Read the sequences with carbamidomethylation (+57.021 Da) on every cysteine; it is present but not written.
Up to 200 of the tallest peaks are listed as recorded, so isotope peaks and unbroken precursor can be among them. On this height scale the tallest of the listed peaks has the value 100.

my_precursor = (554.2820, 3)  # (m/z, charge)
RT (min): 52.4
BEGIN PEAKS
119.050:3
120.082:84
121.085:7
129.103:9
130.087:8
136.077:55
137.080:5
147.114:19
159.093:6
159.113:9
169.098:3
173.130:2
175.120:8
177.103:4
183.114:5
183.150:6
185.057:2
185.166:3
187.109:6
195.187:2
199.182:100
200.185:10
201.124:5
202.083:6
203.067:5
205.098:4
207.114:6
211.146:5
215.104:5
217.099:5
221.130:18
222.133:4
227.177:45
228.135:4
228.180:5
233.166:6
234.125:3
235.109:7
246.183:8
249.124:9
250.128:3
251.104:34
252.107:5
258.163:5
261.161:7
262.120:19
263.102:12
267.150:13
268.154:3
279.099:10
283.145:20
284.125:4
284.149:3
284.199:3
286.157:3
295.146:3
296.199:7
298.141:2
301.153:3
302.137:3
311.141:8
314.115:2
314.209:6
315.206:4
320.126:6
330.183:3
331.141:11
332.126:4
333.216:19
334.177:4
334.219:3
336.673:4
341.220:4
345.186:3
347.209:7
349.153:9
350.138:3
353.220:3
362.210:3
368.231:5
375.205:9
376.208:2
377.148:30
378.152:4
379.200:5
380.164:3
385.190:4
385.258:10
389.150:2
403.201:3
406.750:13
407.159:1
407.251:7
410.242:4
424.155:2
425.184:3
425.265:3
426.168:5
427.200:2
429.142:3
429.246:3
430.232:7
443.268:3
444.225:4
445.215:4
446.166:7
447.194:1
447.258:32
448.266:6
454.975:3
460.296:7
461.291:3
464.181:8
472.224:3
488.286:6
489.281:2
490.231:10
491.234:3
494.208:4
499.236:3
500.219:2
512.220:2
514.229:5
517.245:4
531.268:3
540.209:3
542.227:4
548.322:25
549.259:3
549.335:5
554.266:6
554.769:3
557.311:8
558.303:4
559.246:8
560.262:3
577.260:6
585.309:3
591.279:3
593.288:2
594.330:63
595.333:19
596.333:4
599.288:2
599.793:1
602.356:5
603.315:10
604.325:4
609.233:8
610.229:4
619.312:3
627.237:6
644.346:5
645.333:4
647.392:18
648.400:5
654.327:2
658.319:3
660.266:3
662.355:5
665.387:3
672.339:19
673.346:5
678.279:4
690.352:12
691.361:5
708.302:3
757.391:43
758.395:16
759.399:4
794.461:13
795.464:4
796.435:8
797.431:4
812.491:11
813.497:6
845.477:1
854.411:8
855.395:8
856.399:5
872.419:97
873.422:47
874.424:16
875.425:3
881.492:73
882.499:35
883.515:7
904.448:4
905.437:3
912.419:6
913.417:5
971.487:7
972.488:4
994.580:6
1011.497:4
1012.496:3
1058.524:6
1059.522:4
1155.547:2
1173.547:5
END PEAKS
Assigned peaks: y1 (147.114); y2 (246.183); y3 (333.216); y4 (447.258); y5 (594.330); y6 (757.391); y6^2+ (379.200); y7 (872.419); y8 (971.487); y9 (1058.524); y10 (1173.547); b2 (227.177); b3 (284.199); b4 (341.220); b5 (488.286); b6 (603.315); b7 (690.352); b9 (904.448); y1-H2O (129.103); y1-NH3 (130.087); y3-H2O (315.206); y4-H2O (429.246); y4-NH3 (430.232); y7-H2O (854.411); y7-NH3 (855.395); y10-H2O (1155.547); b6-H2O (585.309); b7-H2O (672.339); a2 (199.182); a5 (460.296); a7 (662.355); internal SV-CO (159.113); internal SV-H2O (169.098); internal GF-CO (177.103); internal DS-H2O (185.057); internal SV (187.109); internal NS (202.083); internal DS (203.067); internal GF (205.098); internal VD (215.104); internal IGG (228.135); internal FN-CO (234.125); internal FD-CO (235.109); internal DY-CO (251.104); internal FN (262.120); internal FD (263.102); internal DY (279.099); internal YF-CO (283.145); internal DSV-H2O (284.125); internal NSV (301.153); internal DSV (302.137); internal YF (311.141); internal GFD (320.126); internal FNS-H2O (331.141); internal FDS-H2O (332.126); internal FNS (349.153); internal FDS (350.138); internal IGGF (375.205); internal GGFD (377.148); internal GFDS (407.159); internal YFN (425.184); internal DYF (426.168); internal YFNS (512.220); internal DYFN (540.209); imm(F) (120.082); imm(Y) (136.077); imm(F) isotope (121.085); imm(Y) isotope (137.080); a2 isotope (200.185); b2 isotope (228.180); internal DY-CO isotope (252.107); internal YF-CO isotope (284.149); y3 isotope (334.219); internal IGGF isotope (376.208); internal GGFD isotope (378.152); y4 isotope (448.266); y5 isotope (595.333); y5 2nd isotope (596.333); b7-H2O isotope (673.346); b7 isotope (691.361); y6 isotope (758.395); y6 2nd isotope (759.399); y7-NH3 isotope (856.399); y7 isotope (873.422); y7 2nd isotope (874.424); y7 3rd isotope (875.425); y8 isotope (972.488); y9 isotope (1059.522)
Rank 1: IIGGFDSVDYFNSVK - high, 99%
Elemental formula: C77H113N17O24
Theoretical neutral mass: 1659.8144 Da
Explained intensity: 64%
Backbone bonds with an ion: 13 of 14
Organism: Homo sapiens

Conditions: The sample was taken from Homo sapiens. Fragmentation was done with HCD.